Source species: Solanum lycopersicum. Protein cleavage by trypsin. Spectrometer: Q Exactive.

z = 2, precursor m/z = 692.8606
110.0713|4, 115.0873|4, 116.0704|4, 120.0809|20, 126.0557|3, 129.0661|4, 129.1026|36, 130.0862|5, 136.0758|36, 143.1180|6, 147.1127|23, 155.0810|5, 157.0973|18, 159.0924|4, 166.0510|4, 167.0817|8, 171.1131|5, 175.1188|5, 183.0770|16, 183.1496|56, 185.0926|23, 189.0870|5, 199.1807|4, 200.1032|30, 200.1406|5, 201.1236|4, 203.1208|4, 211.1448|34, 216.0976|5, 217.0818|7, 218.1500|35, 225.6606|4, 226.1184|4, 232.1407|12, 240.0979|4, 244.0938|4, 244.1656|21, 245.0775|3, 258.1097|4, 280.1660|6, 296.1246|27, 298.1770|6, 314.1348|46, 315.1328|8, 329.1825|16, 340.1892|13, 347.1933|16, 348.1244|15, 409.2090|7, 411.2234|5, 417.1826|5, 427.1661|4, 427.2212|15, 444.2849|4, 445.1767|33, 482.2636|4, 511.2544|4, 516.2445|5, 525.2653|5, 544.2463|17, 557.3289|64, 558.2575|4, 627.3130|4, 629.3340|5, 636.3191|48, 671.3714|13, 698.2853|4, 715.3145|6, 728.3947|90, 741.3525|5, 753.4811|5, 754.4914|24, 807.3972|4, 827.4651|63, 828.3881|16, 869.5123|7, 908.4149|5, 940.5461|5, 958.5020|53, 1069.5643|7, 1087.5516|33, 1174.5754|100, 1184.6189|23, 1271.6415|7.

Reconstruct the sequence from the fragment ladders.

From precursor m/z 692.8606 and charge 2+, the neutral mass comes to 1383.707 Da.

y ions, from the C-terminus, starting at water plus a proton (19.018):
y1 147.1127: +128.0949 = K
y2 218.1500: +71.0373 = A
y3 347.1933: +129.0433 = E
y5 557.3289: +210.1356 = a gap that could be L/I + P
y6 671.3714: +114.0425 = N
y7 728.3947: +57.0233 = G
y8 827.4651: +99.0704 = V
y9 958.5020: +131.0369 = M
y10 1087.5516: +129.0496 = E
y11 1174.5754: +87.0238 = S
y12 1271.6415: +97.0661 = P
MH+ minus the last y ion: 113.07 = L/I

The b ions, taken from the N-terminus, build up from a proton (1.007):
b2 211.1448: +210.1375 = a gap that could be L/I + P
b3 298.1770: +87.0322 = S
b4 427.2212: +129.0442 = E
b5 558.2575: +131.0363 = M
b 828.3881: +270.1306 = a gap that could be N + R

Sequence with mass gaps: LPSEMVGN<210.1356>EAK. Leu and Ile weigh the same, so both are written L.

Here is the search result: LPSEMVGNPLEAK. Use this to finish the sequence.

- PL: calculated 210.137, observed 210.1356
Whole peptide: calculated 1383.707 Da, measured 1383.707.

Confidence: almost certain, 99%
Peak labels:
m/z 1174.5754: y11
m/z 728.3947: y7
m/z 557.3289: y5
m/z 827.4651: y8
m/z 183.1496: a2
m/z 958.5020: y9
m/z 636.3191: y12++
m/z 314.1348: int PSE
m/z 129.1026: y1-H2O
m/z 218.1500: y2
m/z 211.1448: b2
m/z 445.1767: int PSEM
m/z 1087.5516: y10
m/z 296.1246: int PSE-H2O
m/z 147.1127: y1
m/z 185.0926: int PS
m/z 157.0973: int VG
m/z 544.2463: int PSEMV
m/z 347.1933: y3
m/z 329.1825: y3-H2O
m/z 828.3881: b8
m/z 348.1244: int SEM
m/z 427.2212: b4
m/z 340.1892: int PLE
m/z 671.3714: y6
m/z 167.0817: int PS-H2O
m/z 1271.6415: y12
m/z 217.0818: int SE
m/z 409.2090: b4-H2O
m/z 298.1770: b3
m/z 280.1660: b3-H2O
m/z 130.0862: y1-NH3
m/z 189.0870: int SE-CO
m/z 200.1406: y2-H2O
m/z 908.4149: b9-NH3
m/z 417.1826: int EMVG
m/z 411.2234: int PLEA
m/z 558.2575: b5
m/z 201.1236: y2-NH3
m/z 627.3130: y12-H2O++